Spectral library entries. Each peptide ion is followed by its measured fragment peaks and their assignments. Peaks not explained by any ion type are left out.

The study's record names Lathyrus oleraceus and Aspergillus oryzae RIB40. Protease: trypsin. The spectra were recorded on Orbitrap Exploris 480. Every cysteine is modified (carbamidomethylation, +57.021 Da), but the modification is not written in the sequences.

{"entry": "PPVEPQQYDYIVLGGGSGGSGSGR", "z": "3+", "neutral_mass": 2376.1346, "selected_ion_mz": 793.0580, "msms": [[136.0758, 55.8, "Y immonium"], [185.1652, 6.8, "internal-IV-CO"], [213.1601, 4.6, "internal-IV"], [251.1036, 3.5, "internal-YD-CO"], [279.0956, 6.2, "internal-YD"], [376.1895, 3.1, "y4"], [423.2222, 6.0, "b4"], [463.2302, 2.9, "y5"], [474.7244, 5.5, "y12²⁺"], [520.2504, 5.6, "y6"], [577.2694, 15.9, "y7"], [632.2663, 2.8, "internal-PQQYD"], [648.3414, 6.4, "b6"], [664.3051, 7.0, "y8"], [721.3235, 11.6, "y9"], [776.3978, 10.5, "b7"], [778.3439, 36.5, "y10"], [835.3655, 100.0, "y11"], [939.4565, 5.7, "b8"], [948.4503, 33.0, "y12"], [1047.5138, 16.4, "y13"], [1054.4829, 50.1, "b9"], [1217.5460, 43.4, "b10"], [1330.6416, 23.2, "b11"], [1429.7136, 10.1, "b12"]]}
Probability: 0.90

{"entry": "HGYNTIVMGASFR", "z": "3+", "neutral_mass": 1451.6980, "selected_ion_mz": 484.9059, "msms": [[120.0810, 27.6, "F immonium"], [136.0762, 15.3, "Y immonium"], [175.1194, 25.7, "y1"], [195.0889, 11.6, "b2"], [278.1197, 10.8, "b5-H2O²⁺"], [358.1537, 12.5, "b3"], [472.1939, 17.3, "b4"], [480.2588, 12.1, "y4"], [537.2790, 100.0, "y5"], [555.2292, 43.2, "b5-H2O"], [573.2422, 63.8, "b5"], [668.3204, 96.6, "y6"], [686.3230, 23.1, "b6"], [767.3862, 73.3, "y7"], [785.3992, 20.2, "b7"]]}
Probability: 0.99